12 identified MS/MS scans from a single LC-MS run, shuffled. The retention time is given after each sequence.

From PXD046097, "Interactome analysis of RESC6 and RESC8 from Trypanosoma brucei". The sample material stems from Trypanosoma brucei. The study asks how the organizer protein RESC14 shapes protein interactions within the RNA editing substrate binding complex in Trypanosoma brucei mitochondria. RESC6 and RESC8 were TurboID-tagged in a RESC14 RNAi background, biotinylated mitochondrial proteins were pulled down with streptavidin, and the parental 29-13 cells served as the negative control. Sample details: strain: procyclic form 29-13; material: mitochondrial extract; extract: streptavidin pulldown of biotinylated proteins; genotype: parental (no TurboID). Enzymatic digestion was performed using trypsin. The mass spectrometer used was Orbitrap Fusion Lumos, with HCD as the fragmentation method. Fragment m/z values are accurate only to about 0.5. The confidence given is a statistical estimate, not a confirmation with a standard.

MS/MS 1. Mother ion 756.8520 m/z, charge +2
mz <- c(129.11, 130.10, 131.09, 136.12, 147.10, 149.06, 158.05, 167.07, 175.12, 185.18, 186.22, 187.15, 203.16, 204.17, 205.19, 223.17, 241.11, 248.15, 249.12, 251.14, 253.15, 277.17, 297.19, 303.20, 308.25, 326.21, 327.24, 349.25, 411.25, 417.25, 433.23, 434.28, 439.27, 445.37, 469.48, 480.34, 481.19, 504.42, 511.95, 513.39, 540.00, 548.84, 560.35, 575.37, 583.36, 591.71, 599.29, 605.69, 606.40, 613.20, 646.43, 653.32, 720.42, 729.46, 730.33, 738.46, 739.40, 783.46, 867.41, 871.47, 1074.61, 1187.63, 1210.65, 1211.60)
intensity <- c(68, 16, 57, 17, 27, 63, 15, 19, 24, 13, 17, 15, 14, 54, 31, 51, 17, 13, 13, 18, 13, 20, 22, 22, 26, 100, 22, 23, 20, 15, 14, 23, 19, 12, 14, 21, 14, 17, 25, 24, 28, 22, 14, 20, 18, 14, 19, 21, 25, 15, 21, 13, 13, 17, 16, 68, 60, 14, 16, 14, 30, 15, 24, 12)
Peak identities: 147.10 y1 +K; 204.17 y2 +G; 303.20 y3 +V; 417.25 y4 +N; 575.37 y6 +SA; 646.43 y7 +A; 783.46 y8 +H; 1074.61 y10 +C(+57.02)M; 1187.63 y11 +L; 326.21 b3 +MGH; 439.27 b4 +L; 599.29 b5 +C(+57.02); 867.41 b7 +MH; 1210.65 b11; 129.11 y1-H2O; 186.22 y2-H2O; 308.25 b3-H2O; 411.25 a4; 1211.60 b11 13C
Candidate: MGHLC(+57.02)MHASANVGK (0.99)
Recorded at 27.2 min

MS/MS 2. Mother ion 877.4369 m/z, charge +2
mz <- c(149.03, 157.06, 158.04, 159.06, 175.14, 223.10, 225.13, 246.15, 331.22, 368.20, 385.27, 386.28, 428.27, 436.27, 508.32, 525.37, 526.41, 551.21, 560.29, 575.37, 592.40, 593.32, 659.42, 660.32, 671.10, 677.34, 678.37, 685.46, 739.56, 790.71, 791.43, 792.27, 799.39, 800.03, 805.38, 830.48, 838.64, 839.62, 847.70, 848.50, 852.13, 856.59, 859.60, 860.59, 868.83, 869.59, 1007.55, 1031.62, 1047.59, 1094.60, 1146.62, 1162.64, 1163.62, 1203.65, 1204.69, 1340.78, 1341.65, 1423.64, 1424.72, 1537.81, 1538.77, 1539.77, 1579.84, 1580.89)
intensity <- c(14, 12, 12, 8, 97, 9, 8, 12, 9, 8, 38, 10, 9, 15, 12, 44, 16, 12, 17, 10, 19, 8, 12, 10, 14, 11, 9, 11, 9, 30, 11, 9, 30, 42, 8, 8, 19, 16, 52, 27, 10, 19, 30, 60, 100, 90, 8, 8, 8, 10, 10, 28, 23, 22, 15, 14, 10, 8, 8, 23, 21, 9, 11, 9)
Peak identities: 175.14 y1 +R; 331.22 y2 +R; 592.40 y4 +FN; 685.46 y10++; 799.39 y12++ +ID; 385.27 b3 +RID; 677.34 b5 +YE; 805.38 b6 +Q; 1047.59 b8 +LE; 1162.64 b9 +D; 1423.64 b11 +FN; 1579.84 b12 +R; 157.06 y1-H2O; 428.27 y3-NH3; 575.37 y4-NH3; 368.20 b3-NH3; 659.42 b5-H2O; 790.71 b12++ or y12-H2O++; 868.83 precursor-H2O++; 386.28 b3 13C; 593.32 y4 13C; 1163.62 b9 13C; 1424.72 b11 13C; 1580.89 b12 13C
Candidate: RIDYEQLEDFNRR (0.99)
Recorded at 42.1 min

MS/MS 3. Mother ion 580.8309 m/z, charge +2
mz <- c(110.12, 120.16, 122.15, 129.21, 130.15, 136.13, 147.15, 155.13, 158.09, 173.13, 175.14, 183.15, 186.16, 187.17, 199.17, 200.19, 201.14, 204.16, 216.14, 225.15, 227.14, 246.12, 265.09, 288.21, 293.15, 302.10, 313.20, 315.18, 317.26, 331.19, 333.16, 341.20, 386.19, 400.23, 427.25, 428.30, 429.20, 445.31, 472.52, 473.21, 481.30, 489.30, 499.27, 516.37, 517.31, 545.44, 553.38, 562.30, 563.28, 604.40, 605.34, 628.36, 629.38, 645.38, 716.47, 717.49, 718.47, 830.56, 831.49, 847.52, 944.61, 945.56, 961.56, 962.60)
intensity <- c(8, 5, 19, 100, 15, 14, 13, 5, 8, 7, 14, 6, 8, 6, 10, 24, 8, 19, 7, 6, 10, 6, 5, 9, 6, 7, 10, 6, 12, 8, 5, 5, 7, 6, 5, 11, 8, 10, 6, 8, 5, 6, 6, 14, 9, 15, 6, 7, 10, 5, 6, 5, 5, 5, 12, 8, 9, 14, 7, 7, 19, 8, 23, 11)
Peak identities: 147.15 y1 +K; 204.16 y2 +G; 317.26 y3 +L; 516.37 y5 +AQ; 629.38 y6 +L; 716.47 y7 +S; 830.56 y8 +N; 961.56 y9 +M; 481.30 y9++; 545.44 y10++ +K; 200.19 b2 +AK; 331.19 b3 +M; 645.38 b6 +NSL; 129.21 y1-H2O; 186.16 y2-H2O; 944.61 y9-NH3; 183.15 b2-NH3; 313.20 b3-H2O; 628.36 b6-NH3; 428.30 y4-NH3 or b4-NH3; 445.31 b4 or y4; 831.49 y8 13C; 945.56 y9-NH3 13C; 962.60 y9 13C
Candidate: AKMNSLAQLGK (0.99)
Recorded at 32.0 min

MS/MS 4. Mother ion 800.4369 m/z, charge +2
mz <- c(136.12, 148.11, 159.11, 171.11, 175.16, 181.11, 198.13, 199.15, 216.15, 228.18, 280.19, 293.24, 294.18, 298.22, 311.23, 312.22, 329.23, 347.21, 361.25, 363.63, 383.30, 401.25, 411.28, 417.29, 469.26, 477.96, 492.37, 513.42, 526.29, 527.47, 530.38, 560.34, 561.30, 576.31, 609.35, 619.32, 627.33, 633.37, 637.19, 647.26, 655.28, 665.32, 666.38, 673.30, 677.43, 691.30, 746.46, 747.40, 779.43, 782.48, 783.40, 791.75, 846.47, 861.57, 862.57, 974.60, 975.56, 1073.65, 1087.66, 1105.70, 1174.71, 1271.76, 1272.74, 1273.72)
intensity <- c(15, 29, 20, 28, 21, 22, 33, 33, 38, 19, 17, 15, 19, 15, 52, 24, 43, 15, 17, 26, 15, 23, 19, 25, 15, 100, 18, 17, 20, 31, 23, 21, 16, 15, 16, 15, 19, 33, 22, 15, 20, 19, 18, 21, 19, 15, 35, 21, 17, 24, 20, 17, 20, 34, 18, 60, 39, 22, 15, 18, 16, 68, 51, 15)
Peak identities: 347.21 y3 +AEK; 576.31 y5 +TQ; 633.37 y6 +G; 746.46 y7 +L; 861.57 y8 +D; 974.60 y9 +I; 1073.65 y10 +V; 1174.71 y11 +T; 1271.76 y12 +P; 216.15 b2 +QS; 329.23 b3 +L; 527.47 b5 +PT; 198.13 b2-H2O; 199.15 b2-NH3; 311.23 b3-H2O; 609.35 b6-NH3; 791.75 precursor-H2O++; 747.40 y7 13C; 862.57 y8 13C; 975.56 y9 13C; 1272.74 y12 13C
Candidate: QSLPTVIDLGTQAEK (0.99)
Recorded at 52.7 min

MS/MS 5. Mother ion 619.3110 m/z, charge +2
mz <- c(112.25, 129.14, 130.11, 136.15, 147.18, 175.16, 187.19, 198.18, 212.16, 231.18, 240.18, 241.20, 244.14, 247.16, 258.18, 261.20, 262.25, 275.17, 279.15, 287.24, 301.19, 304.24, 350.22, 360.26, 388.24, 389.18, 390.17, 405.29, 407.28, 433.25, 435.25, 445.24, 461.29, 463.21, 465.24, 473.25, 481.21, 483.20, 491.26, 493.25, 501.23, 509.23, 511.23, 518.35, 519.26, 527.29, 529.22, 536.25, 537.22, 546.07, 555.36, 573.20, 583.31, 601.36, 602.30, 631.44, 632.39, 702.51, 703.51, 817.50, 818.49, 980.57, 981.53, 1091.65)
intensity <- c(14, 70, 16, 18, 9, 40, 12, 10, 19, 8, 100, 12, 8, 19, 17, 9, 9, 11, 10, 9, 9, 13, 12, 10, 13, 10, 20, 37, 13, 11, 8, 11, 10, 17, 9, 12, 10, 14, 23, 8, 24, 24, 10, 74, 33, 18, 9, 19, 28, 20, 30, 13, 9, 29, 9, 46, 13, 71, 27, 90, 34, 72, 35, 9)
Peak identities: 175.16 y1 +R; 304.24 y2 +E; 405.29 y3 +T; 518.35 y4 +L; 631.44 y5 +I; 702.51 y6 +A; 817.50 y7 +D; 980.57 y8 +Y; 130.11 b1 +(+42.01)-S; 258.18 b2 +Q; 536.25 b4 +YD; 388.24 y3-NH3; 240.18 b2-H2O; 136.15 imm(Y); 519.26 y4 13C; 632.39 y5 13C; 703.51 y6 13C; 818.49 y7 13C; 981.53 y8 13C
Candidate: (+42.01)-SQYDAILTER (0.99)
Recorded at 52.6 min

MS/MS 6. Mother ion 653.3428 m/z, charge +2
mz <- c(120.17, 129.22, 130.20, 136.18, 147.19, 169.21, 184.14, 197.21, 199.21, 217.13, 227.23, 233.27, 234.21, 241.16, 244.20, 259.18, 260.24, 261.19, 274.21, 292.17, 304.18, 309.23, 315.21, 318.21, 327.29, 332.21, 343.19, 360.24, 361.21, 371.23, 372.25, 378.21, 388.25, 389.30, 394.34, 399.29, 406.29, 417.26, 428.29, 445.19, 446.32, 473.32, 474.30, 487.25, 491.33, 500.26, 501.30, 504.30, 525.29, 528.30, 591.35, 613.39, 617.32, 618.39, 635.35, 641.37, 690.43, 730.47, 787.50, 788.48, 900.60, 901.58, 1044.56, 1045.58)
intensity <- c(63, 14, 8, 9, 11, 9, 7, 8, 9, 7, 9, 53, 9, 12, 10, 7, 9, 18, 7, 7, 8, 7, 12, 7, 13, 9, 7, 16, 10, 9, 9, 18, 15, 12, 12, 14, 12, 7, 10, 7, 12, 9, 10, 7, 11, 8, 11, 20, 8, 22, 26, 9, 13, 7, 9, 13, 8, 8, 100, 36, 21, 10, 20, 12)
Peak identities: 147.19 y1 +K; 260.24 y2 +L; 389.30 y3 +E; 504.30 y4 +D; 591.35 y5 +S; 690.43 y6 +V; 787.50 y7 +P; 394.34 y7++; 900.60 y8 +L; 259.18 b4; 406.29 b5 +F; 129.22 y1-H2O; 372.25 y3-NH3; 487.25 y4-NH3; 184.14 b3-H2O; 241.16 b4-H2O; 388.25 b5-H2O; 501.30 b6-H2O; 378.21 a5; 491.33 a6; 120.17 imm(F); 788.48 y7 13C; 901.58 y8 13C
Candidate: GGSGFLPVSDELK (0.99)
Recorded at 51.2 min

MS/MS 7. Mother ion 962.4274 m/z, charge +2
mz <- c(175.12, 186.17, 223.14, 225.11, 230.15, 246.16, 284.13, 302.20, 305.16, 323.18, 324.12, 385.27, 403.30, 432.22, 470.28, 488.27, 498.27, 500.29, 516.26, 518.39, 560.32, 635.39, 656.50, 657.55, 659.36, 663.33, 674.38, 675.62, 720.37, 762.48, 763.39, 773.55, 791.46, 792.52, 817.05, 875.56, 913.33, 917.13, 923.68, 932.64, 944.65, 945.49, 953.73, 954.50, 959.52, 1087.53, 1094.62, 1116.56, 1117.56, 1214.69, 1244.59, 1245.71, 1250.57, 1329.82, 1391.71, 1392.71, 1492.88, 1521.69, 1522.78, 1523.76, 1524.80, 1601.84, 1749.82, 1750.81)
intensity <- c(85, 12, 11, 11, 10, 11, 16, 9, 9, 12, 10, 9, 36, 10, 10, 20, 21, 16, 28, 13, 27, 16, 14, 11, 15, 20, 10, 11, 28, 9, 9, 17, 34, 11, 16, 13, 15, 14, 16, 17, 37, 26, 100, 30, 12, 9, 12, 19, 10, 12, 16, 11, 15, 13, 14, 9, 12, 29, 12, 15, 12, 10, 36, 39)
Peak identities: 175.12 y1 +R; 403.30 y3 +LD; 518.39 y4 +D; 674.38 y5 +R; 773.55 y13++; 817.05 y14++ +S; 516.26 b5; 663.33 b6 +F; 720.37 b7 +G; 791.46 b8 +A; 1250.57 b12; 1521.69 b14 +RD; 1749.82 b16 +LD; 875.56 b16++; 385.27 y3-H2O; 500.29 y4-H2O; 656.50 y5-H2O; 1116.56 y9-NH3; 1244.59 y11-NH3; 498.27 b5-H2O; 488.27 a5; 635.39 a6; 953.73 precursor-H2O++; 792.52 b8 13C; 1117.56 y9-NH3 13C; 1245.71 y11-NH3 13C; 1522.78 b14 13C; 1750.81 b16 13C
Candidate: SGFSHFGAPC(+57.02)SDRDLDR (0.99)
Recorded at 34.2 min

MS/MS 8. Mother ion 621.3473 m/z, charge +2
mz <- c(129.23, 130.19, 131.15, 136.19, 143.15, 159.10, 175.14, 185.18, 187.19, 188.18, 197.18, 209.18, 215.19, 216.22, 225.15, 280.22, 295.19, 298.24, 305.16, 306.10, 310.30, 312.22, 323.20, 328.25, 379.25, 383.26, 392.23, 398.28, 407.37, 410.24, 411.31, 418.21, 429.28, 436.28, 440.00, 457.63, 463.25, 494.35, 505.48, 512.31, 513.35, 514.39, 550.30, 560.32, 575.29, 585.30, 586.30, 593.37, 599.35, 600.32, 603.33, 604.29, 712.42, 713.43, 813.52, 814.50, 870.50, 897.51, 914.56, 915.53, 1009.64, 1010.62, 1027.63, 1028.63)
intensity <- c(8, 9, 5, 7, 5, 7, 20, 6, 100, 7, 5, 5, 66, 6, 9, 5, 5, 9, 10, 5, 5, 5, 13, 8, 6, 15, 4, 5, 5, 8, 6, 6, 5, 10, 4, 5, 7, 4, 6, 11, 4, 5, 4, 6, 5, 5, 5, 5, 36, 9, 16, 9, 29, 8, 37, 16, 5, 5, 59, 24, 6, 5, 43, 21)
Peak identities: 175.14 y1 +R; 312.22 y2 +H; 383.26 y3 +A; 512.31 y4 +E; 599.35 y5 +S; 712.42 y6 +L; 813.52 y7 +T; 407.37 y7++; 914.56 y8 +T; 1027.63 y9 +L; 514.39 y9++; 215.19 b2 +TL; 328.25 b3 +L; 429.28 b4 +T; 295.19 y2-NH3; 494.35 y4-H2O; 897.51 y8-NH3; 1009.64 y9-H2O; 197.18 b2-H2O; 310.30 b3-H2O; 187.19 a2; 513.35 y4 13C; 600.32 y5 13C; 713.43 y6 13C; 814.50 y7 13C; 915.53 y8 13C; 1028.63 y9 13C
Candidate: TLLTTLSEAHR (0.99)
Recorded at 43.0 min

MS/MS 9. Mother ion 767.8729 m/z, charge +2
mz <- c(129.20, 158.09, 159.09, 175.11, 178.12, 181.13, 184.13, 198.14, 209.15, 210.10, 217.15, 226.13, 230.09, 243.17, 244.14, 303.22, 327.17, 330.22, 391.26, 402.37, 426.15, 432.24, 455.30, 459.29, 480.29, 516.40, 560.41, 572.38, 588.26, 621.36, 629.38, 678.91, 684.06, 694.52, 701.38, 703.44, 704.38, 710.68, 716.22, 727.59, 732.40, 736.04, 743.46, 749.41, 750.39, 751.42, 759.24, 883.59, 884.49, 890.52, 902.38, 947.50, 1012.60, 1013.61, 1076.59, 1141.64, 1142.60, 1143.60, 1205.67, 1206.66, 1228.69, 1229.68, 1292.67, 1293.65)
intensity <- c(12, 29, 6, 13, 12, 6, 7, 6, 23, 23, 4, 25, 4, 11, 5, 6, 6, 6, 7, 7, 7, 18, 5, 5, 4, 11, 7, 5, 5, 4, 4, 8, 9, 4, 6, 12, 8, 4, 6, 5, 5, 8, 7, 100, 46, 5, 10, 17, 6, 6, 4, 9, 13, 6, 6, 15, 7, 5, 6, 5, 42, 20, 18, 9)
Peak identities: 175.11 y1 +R; 303.22 y2 +Q; 402.37 y3 +V; 516.40 y4 +N; 629.38 y5 +I; 743.46 y6 +N; 890.52 y7 +M(+15.99); 947.50 y8 +G; 1076.59 y9 +E; 1205.67 y10 +E; 1292.67 y11 +S; 243.17 b2 +NK; 330.22 b3 +S; 459.29 b4 +E; 588.26 b5 +E; 158.09 y1-NH3; 226.13 b2-NH3; 560.41 a5; 1206.66 y10 13C; 1293.65 y11 13C
Candidate: NKSEEGM(+15.99)NINVQR (0.99)
Recorded at 22.0 min

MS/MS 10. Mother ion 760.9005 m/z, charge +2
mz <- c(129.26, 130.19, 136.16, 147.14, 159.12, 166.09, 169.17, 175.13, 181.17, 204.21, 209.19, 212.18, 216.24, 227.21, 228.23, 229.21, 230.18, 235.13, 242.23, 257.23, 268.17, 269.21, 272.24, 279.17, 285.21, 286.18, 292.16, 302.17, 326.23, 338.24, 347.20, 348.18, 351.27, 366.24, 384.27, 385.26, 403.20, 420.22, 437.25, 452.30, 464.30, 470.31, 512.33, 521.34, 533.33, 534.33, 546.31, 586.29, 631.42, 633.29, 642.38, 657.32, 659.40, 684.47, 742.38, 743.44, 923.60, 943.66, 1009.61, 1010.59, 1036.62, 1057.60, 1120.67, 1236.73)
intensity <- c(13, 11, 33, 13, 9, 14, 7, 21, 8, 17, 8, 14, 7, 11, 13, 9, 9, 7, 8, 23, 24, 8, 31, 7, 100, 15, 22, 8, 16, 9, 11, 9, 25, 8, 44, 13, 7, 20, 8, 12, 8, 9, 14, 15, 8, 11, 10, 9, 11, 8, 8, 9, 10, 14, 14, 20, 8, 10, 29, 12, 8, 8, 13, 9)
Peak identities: 147.14 y1 +K; 204.21 y2 +G; 351.27 y3 +F; 464.30 y4 +I; 521.34 y5 +G; 684.47 y6 +Y; 1009.61 y9 +PEV; 1236.73 y11 +VQ; 285.21 b2 +FH; 384.27 b3 +V; 512.33 b4 +Q; 1057.60 b9; 659.40 b11++ +IF; 129.26 y1-H2O; 1120.67 y10-NH3; 366.24 b3-H2O; 257.23 a2; 136.16 imm(Y); 385.26 b3 13C; 1010.59 y9 13C
Candidate: FHVQPEVYGIFGK (0.99)
Recorded at 52.5 min

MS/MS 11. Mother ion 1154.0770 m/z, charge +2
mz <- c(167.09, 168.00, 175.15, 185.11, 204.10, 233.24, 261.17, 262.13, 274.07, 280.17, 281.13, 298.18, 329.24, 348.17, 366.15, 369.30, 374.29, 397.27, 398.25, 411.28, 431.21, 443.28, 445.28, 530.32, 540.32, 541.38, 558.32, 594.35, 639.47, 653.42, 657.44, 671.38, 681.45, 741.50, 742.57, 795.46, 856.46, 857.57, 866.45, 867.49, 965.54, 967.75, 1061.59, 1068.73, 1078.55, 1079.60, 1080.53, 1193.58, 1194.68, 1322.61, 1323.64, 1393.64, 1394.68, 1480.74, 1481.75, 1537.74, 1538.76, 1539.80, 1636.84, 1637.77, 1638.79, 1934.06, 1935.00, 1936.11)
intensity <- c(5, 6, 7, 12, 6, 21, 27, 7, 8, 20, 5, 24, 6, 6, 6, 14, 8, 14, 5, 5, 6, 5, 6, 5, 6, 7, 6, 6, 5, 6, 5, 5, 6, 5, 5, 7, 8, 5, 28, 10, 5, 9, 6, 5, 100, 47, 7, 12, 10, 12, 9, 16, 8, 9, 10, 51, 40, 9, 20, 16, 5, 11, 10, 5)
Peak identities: 175.15 y1 +R; 431.21 y4 +GAQ; 594.35 y5 +Y; 681.45 y6 +S; 795.46 y7 +N; 866.45 y8 +A; 1078.55 y10 +PD; 1193.58 y11 +D; 1322.61 y12 +E; 1393.64 y13 +A; 1480.74 y14 +S; 1537.74 y15 +G; 1636.84 y16 +V; 261.17 b2 +FL; 558.32 b5 +LPS; 671.38 b6 +L; 1061.59 y10-NH3; 540.32 b5-H2O; 541.38 b5-NH3; 653.42 b6-H2O; 233.24 a2; 443.28 a4; 530.32 a5; 967.75 y19++ or b10-H2O; 1934.06 b19 or y19; 867.49 y8 13C; 1079.60 y10 13C; 1194.68 y11 13C; 1323.64 y12 13C; 1394.68 y13 13C; 1481.75 y14 13C; 1538.76 y15 13C; 1637.77 y16 13C
Candidate: FLLPSLVGSAEDPDANSYGAQR (0.99)
Recorded at 64.2 min

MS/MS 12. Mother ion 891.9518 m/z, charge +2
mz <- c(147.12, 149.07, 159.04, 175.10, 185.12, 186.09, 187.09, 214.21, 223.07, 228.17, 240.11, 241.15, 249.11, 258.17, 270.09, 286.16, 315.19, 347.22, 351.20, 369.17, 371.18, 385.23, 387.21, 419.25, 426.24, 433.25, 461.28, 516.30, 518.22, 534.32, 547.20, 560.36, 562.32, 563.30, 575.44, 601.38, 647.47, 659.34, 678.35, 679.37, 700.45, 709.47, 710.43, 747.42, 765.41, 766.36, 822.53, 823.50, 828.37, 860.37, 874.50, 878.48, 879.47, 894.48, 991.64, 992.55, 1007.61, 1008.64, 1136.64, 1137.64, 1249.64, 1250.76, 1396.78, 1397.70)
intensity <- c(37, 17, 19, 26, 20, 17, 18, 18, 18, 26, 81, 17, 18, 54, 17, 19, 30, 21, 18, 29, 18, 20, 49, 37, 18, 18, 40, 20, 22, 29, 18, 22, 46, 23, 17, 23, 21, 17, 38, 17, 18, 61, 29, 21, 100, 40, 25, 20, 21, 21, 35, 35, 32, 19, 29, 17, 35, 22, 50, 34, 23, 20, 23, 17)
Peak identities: 147.12 y1 +K; 347.22 y3 +AE; 461.28 y4 +N; 562.32 y5 +T; 709.47 y6 +F; 822.53 y7 +I; 1007.61 y9 +NA; 1136.64 y10 +E; 1249.64 y11 +I; 1396.78 y12 +F; 258.17 b2 +EK; 387.21 b3 +E; 534.32 b4 +F; 647.47 b5 +I; 240.11 b2-H2O; 369.17 b3-H2O; 516.30 b4-H2O; 710.43 y6 13C; 1008.64 y9 13C; 1137.64 y10 13C; 1250.76 y11 13C; 1397.70 y12 13C
Candidate: EKEFIENAIFTNAEK (0.99)
Recorded at 49.3 min